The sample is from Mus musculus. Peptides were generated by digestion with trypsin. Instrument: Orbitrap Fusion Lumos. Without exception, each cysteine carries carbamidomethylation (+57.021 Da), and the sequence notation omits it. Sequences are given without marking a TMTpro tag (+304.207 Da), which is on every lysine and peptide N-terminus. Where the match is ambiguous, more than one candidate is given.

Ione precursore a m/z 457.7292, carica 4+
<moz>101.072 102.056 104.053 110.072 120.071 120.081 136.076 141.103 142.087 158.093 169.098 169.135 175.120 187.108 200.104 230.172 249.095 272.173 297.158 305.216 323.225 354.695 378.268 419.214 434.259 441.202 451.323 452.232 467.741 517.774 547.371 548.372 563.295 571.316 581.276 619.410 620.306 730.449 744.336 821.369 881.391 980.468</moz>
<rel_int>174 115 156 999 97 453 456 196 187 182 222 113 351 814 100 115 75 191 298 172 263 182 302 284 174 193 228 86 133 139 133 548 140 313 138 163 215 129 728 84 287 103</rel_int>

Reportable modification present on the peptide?
No reportable modification.

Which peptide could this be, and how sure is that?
{"DVTNNVHYENYR": 0.99}

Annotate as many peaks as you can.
{"y1": 175.12, "y3": 452.23, "y4": 581.28, "y5": 744.34, "y6": 881.39, "y6(2+)": 441.20, "y7": 980.47, "y1-NH3": 158.09, "immonium E": 102.06, "immonium H": 110.07, "immonium Y": 136.08, "whole tag": 305.22}

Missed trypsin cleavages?
There are none.

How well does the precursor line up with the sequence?
m/z calculated: 457.7291. Resulting error: +0.3 ppm.